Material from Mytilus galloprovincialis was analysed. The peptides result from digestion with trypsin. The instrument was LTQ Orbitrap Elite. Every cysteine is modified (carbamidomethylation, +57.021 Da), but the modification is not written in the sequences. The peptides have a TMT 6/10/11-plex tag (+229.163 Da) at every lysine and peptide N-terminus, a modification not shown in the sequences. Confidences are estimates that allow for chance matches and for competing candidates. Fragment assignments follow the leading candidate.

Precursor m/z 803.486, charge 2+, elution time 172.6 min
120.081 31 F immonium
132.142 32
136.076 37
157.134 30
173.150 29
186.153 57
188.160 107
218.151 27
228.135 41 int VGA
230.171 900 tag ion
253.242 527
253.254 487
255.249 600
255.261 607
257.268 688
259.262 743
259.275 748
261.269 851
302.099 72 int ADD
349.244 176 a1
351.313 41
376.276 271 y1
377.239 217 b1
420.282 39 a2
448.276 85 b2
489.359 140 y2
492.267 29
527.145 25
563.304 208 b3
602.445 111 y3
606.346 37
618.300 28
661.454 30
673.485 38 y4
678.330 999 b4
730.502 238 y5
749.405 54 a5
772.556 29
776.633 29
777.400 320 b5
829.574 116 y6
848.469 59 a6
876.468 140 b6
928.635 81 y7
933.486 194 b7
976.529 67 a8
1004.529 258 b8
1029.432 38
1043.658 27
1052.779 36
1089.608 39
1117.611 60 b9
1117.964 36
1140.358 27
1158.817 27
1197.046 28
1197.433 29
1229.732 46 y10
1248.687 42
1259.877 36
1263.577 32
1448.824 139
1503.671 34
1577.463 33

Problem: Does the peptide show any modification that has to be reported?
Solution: No, nothing to report.

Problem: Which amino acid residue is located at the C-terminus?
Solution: K, lysine.

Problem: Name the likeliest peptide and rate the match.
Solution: FADDVVGALLK (almost certain)

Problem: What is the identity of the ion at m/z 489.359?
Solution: m/z 489.359 is assigned as y2, that is, the last 2 residues (LK), charge 1+.

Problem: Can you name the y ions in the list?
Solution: y1, y2, y3, y4, y5, y6, y7 and y10.

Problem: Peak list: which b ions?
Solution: b1, b2, b3, b4, b5, b6, b7, b8 and b9.